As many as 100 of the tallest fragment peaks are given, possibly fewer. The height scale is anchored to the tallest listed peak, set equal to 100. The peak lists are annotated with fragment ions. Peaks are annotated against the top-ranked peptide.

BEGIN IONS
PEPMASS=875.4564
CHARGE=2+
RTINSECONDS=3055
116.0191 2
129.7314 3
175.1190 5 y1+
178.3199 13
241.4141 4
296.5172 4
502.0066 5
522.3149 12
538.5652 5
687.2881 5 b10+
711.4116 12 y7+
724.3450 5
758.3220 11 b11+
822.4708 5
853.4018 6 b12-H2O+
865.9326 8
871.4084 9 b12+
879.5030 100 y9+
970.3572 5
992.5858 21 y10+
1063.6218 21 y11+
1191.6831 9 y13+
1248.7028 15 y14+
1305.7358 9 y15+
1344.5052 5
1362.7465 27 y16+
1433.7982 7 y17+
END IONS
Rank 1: MGGAAGGGGAALPAPTPAAVR (0.99)
Monoisotopic mass: 1748.8992 Da; Matched intensity: 78%; Backbone bonds with an ion: 10 of 20; Precursor neutral mass: 1748.898 Da

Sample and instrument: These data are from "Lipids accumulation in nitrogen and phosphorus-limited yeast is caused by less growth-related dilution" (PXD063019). Species in the dataset: Yarrowia lipolytica and Rhodotorula toruloides. The sample: strain: IFO0880; material: cells; method: label-free data-dependent acquisition, Orbitrap Fusion Lumos. Protease for the digest: trypsin. Peptide fragmentation: HCD.